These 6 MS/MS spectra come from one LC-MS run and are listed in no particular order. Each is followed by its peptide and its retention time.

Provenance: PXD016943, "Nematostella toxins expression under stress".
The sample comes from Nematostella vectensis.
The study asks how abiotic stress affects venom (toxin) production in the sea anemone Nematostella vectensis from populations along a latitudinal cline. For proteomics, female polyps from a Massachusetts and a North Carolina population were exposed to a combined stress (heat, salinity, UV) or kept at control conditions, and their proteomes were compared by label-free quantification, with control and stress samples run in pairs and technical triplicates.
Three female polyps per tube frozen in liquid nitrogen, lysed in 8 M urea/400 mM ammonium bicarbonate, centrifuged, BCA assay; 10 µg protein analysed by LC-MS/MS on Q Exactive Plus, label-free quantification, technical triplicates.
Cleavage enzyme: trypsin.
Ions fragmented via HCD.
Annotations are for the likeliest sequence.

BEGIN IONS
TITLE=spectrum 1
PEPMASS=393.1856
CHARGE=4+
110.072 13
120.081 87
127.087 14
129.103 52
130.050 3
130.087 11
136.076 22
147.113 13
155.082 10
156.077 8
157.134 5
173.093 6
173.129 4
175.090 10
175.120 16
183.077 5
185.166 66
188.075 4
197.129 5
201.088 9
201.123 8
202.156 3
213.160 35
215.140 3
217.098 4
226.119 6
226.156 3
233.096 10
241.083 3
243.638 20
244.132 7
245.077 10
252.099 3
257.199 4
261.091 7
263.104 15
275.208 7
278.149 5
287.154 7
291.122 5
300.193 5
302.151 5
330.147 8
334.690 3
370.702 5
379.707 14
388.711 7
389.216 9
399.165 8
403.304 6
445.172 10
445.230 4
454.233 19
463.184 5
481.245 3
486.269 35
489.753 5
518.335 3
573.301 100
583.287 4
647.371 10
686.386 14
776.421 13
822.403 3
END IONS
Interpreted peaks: [(147.113, "y1"), (275.208, "y2"), (403.304, "y3"), (202.156, "y3^2"), (518.335, "y4"), (647.371, "y5"), (776.421, "y6"), (388.711, "y6^2"), (454.233, "y7^2"), (489.753, "y8^2"), (201.088, "b2"), (463.184, "b4"), (129.103, "y1-18"), (130.087, "y1-17"), (257.199, "y2-18"), (379.707, "y6-18^2"), (445.230, "y7-18^2"), (481.245, "y8-17^2"), (183.077, "b2-18"), (330.147, "b3-18"), (445.172, "b4-18"), (173.093, "a2"), (120.081, "imm(F)")]
Candidates:
- EAFDEAMEEDKKK [0.99]
Likely co-fragmented peptide: VLSPVDR/2 at m/z 393.23, with y1 175.120, b2 213.160, b3 300.193, y3 389.216, y4 486.269, y5 573.301, y6 686.386
Eluted at 40.2 min

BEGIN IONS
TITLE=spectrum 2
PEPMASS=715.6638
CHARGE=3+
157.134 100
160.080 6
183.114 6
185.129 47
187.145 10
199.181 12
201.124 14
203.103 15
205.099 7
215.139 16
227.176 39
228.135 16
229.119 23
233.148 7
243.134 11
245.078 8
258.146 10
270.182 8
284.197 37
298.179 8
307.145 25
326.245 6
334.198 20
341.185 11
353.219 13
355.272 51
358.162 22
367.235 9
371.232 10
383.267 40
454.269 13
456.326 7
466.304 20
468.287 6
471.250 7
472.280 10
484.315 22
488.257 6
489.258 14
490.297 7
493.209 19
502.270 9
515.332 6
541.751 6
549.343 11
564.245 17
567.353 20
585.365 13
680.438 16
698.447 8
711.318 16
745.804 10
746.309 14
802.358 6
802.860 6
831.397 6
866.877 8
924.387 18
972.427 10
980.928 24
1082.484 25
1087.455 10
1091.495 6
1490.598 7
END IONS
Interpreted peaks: [(307.145, "y2"), (493.209, "y4"), (564.245, "y5"), (711.318, "y6"), (972.427, "y9"), (1087.455, "y10"), (1490.598, "y13"), (745.804, "y13^2"), (802.358, "y14^2"), (866.877, "y15^2"), (924.387, "y16^2"), (980.928, "y17^2"), (185.129, "b2"), (157.134, "a2"), (358.162, "LDE internal"), (471.250, "ILDE internal"), (746.309, "y13^2 13C"), (802.860, "y14^2 13C")]
Candidates:
- AILDEIC(cam)DKDGGFFAGEC(cam)K [0.99]
Eluted at 105.9 min

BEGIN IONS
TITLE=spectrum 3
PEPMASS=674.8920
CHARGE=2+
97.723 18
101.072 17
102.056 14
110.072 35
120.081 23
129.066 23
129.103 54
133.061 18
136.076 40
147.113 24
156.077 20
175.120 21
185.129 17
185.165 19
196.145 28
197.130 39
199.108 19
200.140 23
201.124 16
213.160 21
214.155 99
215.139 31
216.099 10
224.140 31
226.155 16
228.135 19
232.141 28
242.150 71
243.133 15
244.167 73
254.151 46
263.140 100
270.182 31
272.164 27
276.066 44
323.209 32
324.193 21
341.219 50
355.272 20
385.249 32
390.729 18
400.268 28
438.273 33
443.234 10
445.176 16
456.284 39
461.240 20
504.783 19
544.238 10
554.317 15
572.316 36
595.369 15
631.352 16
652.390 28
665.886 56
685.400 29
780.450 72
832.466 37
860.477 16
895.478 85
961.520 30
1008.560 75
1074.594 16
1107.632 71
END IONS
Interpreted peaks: [(175.120, "y1"), (232.141, "y2"), (595.369, "y5"), (652.390, "y6"), (780.450, "y8"), (390.729, "y8^2"), (895.478, "y9"), (1008.560, "y10"), (504.783, "y10^2"), (1107.632, "y11"), (554.317, "y11^2"), (242.150, "b2"), (341.219, "b3"), (224.140, "b2-18"), (323.209, "b3-18"), (324.193, "b3-17"), (101.072, "a1"), (214.155, "a2"), (665.886, "p-18^2"), (129.066, "GA internal"), (185.165, "IV-28 internal"), (213.160, "IV internal"), (110.072, "imm(H)")]
Candidates:
- QIVIDGAGHLLGR [0.99]
Eluted at 83.3 min

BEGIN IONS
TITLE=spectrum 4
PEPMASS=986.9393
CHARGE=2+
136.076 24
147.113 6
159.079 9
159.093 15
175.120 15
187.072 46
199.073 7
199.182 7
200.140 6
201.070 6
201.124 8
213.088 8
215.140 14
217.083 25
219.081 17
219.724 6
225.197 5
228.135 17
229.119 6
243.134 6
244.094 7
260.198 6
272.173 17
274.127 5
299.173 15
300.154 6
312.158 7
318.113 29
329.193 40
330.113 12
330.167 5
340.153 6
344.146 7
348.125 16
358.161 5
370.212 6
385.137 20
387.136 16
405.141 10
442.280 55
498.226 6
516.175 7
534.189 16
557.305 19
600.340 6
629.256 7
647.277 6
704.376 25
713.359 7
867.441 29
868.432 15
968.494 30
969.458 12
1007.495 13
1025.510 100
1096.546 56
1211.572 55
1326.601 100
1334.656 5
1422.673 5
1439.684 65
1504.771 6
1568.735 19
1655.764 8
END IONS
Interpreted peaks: [(175.120, "y1"), (272.173, "y2"), (329.193, "y3"), (442.280, "y4"), (557.305, "y5"), (704.376, "y6"), (867.441, "y7"), (968.494, "y8"), (1025.510, "y9"), (1096.546, "y10"), (1211.572, "y11"), (1326.601, "y12"), (1439.684, "y13"), (1568.735, "y14"), (1655.764, "y15"), (187.072, "b2"), (318.113, "b3"), (534.189, "b5"), (647.277, "b6"), (1007.495, "y9-18"), (387.136, "b4-18"), (516.175, "b5-18"), (629.256, "b6-18"), (159.079, "a2"), (199.073, "SE-18 internal"), (201.070, "MS-18 internal"), (201.124, "LD-28 internal"), (215.140, "EL-28 internal"), (217.083, "SE internal"), (219.081, "MS internal"), (229.119, "LD internal"), (243.134, "EL internal"), (244.094, "DAG internal"), (312.158, "SEL-18 internal"), (330.113, "EMS-18 internal"), (330.167, "SEL internal"), (340.153, "ELD-18 internal"), (344.146, "LDD internal"), (348.125, "EMS internal"), (358.161, "ELD internal"), (136.076, "imm(Y)")]
Candidates:
- GEMSELDDAGTYFDLGPR [0.99]
Eluted at 117.4 min

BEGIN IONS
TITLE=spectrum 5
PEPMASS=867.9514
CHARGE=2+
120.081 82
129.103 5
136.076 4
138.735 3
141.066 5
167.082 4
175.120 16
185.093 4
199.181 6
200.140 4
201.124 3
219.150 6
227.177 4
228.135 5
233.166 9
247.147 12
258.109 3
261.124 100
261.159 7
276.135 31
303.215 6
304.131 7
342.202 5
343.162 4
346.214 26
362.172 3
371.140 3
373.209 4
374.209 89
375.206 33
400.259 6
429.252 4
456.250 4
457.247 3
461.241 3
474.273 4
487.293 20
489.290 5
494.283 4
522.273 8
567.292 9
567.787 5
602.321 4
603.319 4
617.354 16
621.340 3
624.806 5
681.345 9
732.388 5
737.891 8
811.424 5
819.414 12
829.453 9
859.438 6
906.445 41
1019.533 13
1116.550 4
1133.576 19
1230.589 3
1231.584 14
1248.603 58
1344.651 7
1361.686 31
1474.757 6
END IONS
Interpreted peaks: [(175.120, "y1"), (303.215, "y2"), (617.354, "y4"), (732.388, "y5"), (819.414, "y6"), (906.445, "y7"), (1019.533, "y8"), (1133.576, "y9"), (567.292, "y9^2"), (1248.603, "y10"), (624.806, "y10^2"), (1361.686, "y11"), (681.345, "y11^2"), (737.891, "y12^2"), (811.424, "y13^2"), (261.124, "b2"), (374.209, "b3"), (487.293, "b4"), (602.321, "b5"), (829.453, "b7"), (1116.550, "y9-17"), (1230.589, "y10-18"), (1231.584, "y10-17"), (1344.651, "y11-17"), (346.214, "a3"), (859.438, "p-17^2"), (199.181, "LI-28 internal"), (200.140, "NL-28 internal"), (201.124, "LS internal"), (227.177, "LI internal"), (228.135, "NL internal"), (233.166, "FL-28 internal"), (261.159, "FL internal"), (342.202, "LID internal"), (343.162, "IDN internal"), (456.250, "LIDN internal"), (120.081, "imm(F)")]
Candidates:
- (ac)-AFLIDNLSSDQWKR [0.99]
Eluted at 132.0 min

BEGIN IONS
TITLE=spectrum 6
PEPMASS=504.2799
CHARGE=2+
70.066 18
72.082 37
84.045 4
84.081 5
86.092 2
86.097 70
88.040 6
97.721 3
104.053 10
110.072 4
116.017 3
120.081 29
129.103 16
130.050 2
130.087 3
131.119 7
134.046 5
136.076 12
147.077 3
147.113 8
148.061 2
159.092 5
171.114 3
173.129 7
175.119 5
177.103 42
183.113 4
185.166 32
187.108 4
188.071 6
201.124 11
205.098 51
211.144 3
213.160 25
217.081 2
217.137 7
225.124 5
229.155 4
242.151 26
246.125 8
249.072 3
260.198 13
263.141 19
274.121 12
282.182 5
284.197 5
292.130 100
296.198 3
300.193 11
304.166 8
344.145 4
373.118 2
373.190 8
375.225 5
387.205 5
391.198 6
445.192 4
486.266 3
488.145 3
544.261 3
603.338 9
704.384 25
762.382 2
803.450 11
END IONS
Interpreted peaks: [(147.113, "y1"), (260.198, "y2"), (375.225, "y3"), (603.338, "y5"), (704.384, "y6"), (803.450, "y7"), (205.098, "b2"), (304.166, "b3"), (129.103, "y1-18"), (130.087, "y1-17"), (387.205, "b4-18"), (177.103, "a2"), (173.129, "VT-28 internal"), (183.113, "VT-18 internal"), (201.124, "VT internal"), (282.182, "VTV-18 internal"), (300.193, "VTV internal"), (344.145, "VED internal"), (445.192, "TVED internal"), (72.082, "imm(V)"), (84.045, "imm(E-18)"), (84.081, "imm(K-17)"), (86.097, "imm(L/I)"), (88.040, "imm(D)"), (120.081, "imm(F)")]
Candidates:
- GFVTVEDIK [0.99]
Eluted at 77.6 min